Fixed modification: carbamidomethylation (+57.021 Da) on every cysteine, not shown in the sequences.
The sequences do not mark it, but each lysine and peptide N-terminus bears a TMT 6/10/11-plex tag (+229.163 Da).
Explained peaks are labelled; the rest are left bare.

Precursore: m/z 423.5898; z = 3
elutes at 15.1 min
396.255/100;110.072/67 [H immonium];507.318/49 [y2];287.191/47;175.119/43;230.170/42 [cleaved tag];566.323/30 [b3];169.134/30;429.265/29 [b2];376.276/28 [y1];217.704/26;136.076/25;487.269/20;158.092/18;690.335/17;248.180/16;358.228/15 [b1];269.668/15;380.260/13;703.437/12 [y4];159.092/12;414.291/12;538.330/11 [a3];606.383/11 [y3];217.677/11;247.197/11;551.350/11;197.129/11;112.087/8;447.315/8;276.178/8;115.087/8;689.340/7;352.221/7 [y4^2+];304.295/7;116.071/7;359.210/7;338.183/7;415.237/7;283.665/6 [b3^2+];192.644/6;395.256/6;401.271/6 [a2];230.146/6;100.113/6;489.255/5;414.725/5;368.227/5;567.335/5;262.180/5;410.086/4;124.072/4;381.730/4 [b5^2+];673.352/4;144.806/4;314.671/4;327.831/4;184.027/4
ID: QAHPVMK (0.99)
Monoisotopic mass: 1267.7477 Da; Bond coverage: 6 of 6; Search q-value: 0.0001; Precursor neutral mass: 1267.748 Da

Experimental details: The sample derives from Rattus norvegicus. The sample: material: adenohypophysis; multiplexed conditions: negative control and GnRH (gonadorelin) treated. Digest: trypsin. Note that the data were acquired on Q Exactive HF with HCD fragmentation.